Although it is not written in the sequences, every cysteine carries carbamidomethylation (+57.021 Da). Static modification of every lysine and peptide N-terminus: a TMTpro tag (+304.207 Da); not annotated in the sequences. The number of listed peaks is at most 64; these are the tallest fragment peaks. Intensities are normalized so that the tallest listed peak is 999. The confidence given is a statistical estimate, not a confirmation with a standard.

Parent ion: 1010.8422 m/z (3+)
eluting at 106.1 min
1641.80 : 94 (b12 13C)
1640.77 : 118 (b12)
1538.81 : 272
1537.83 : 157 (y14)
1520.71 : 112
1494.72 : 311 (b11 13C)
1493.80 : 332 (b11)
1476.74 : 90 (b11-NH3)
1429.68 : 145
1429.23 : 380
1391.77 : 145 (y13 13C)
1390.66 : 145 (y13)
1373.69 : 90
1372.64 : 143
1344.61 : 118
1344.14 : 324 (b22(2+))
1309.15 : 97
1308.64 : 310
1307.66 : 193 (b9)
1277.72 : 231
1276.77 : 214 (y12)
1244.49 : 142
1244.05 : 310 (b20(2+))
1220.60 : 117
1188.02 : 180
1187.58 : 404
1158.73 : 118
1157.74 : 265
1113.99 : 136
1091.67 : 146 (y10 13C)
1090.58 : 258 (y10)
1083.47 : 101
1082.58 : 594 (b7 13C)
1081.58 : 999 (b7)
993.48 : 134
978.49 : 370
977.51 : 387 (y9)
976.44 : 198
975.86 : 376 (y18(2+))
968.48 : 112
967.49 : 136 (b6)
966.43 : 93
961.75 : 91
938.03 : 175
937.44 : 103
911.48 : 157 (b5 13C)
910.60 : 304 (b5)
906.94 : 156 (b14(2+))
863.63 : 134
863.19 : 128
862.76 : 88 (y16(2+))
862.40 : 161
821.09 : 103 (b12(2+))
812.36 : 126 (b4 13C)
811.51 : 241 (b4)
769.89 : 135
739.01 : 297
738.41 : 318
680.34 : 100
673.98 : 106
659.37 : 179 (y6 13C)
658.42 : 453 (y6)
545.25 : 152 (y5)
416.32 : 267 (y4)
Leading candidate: TEFEVGNPESVFNGEIDGFLEAGIR
Probability: 0.99
Could also be: none found
Modifications: only the fixed ones
Calculated mass: 3029.4943 Da
Mass error: +3.5 ppm
Organism: Streptomyces formicae

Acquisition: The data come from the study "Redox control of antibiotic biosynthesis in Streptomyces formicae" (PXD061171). Sample source (organism): Streptomyces formicae. The peptides come from proteins digested with trypsin. Fragmentation was carried out by CID, with Orbitrap Eclipse as the instrument. Fragment masses are of low resolution, good to about 0.5 m/z.